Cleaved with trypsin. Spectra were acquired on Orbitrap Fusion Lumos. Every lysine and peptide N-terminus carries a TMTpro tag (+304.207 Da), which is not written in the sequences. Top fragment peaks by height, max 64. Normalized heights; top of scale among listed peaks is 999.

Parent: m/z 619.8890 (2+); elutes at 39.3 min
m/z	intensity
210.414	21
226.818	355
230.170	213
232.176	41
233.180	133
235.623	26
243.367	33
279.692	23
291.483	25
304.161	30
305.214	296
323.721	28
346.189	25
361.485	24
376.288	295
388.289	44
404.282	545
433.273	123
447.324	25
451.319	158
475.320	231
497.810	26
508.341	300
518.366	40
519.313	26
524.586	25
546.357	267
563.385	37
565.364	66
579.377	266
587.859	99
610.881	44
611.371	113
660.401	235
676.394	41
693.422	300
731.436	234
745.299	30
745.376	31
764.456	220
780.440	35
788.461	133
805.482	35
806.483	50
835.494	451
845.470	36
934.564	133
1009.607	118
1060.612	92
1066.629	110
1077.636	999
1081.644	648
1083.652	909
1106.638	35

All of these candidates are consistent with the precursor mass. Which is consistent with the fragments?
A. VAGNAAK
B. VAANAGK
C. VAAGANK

Result: B, VAANAGK.

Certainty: confident
Fragment ions:
404.282 → b_1
835.494 → y_6
693.422 → y_4
508.341 → y_2
305.214 → whole tag
376.288 → a_1
546.357 → b_3
579.377 → y_3
660.401 → b_4
731.436 → b_5
475.320 → b_2
764.456 → y_5
451.319 → y_1
788.461 → b_6
611.371 → parent-NH3^2+
610.881 → parent-H2O^2+
676.394 → y_4-NH3
518.366 → a_3
447.324 → a_2